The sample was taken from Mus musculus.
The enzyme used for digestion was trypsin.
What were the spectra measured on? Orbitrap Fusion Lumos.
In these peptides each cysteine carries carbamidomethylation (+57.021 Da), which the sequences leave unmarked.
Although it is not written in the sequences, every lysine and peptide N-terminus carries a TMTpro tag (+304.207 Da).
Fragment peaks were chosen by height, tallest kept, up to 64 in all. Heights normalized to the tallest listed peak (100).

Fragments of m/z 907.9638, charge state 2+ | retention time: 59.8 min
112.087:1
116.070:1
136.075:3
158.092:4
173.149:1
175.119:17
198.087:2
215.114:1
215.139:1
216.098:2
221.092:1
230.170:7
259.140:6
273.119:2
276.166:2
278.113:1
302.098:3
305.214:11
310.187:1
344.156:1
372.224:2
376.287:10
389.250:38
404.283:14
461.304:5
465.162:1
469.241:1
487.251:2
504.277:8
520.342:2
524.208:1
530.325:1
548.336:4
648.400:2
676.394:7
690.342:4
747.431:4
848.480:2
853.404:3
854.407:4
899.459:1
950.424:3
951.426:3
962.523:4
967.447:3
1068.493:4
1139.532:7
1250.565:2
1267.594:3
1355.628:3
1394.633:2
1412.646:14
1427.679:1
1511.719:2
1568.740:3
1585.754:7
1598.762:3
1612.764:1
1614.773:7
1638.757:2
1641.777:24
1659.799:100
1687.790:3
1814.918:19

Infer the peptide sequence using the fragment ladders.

Charge 2+ and m/z 907.9638 put the neutral mass of the precursor at 1813.913 Da.

With water plus a proton (19.018) as the starting point, the y ladder from the C-terminus reads:
y1 175.119: +156.101 = R
y2 276.166: +101.047 = T
y3 389.250: +113.084 = L/I
y4 504.277: +115.027 = D
y? 690.342: +186.065 = a gap that could be W, or A + D, or E + G
y? 853.404: +163.062 = Y
y? 967.447: +114.043 = N
y? 1068.493: +101.046 = T
y? 1139.532: +71.039 = A
y? 1267.594: +128.062 = Q
How far from the last y ion to MH+? 547.33 = a gap that could be G + W, or R + S, after taking off the terminal +304.21

The b ladder begins at 1.007 (a proton) and is read from the N-terminus:
b1 404.283: +403.276 = V with the terminal +304.21
b2 461.304: +57.021 = G
b3 548.336: +87.032 = S
b4 676.394: +128.058 = Q
b5 747.431: +71.037 = A
b6 848.480: +101.049 = T
b7 962.523: +114.043 = N

That gives VGSQATNY<186.065>DLTR; these steps do not settle the rest. Each L may be isoleucine.

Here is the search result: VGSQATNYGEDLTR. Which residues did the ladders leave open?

- GE: calculated 186.064, observed 186.065
Total: 1813.913 Da calculated, 1813.913 Da from the precursor.

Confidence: near certain
Peaks accounted for: Imm-R-NH3 112.087 | Imm-Y 136.075 | y1-NH3+ 158.092 | y1+ 175.119 | int(SQ-H2O) 198.087 | int(LT) 215.139 | int(SQ) 216.098 | int(YG) 221.092 | y2-NH3+ 259.140 | int(GSQ) 273.119 | y2+ 276.166 | int(NY) 278.113 | int(GED) 302.098 | intact tag 305.214 | int(GSQA) 344.156 | y3-NH3+ 372.224 | a1+ 376.287 | y3+ 389.250 | b1+ 404.283 | b2+ 461.304 | int(YGED) 465.162 | y4-NH3+ 487.251 | y4+ 504.277 | a3+ 520.342 | b3-H2O+ 530.325 | b3+ 548.336 | a4+ 648.400 | b4+ 676.394 | y6+ 690.342 | b5+ 747.431 | b6+ 848.480 | y7+ 853.404 | parent-NH3++ 899.459 | y8-NH3+ 950.424 | y8-NH3+ isotope 951.426 | b7+ 962.523 | y8+ 967.447 | y9+ 1068.493 | y10+ 1139.532 | y11-NH3+ 1250.565 | y11+ 1267.594 | parent+ 1814.918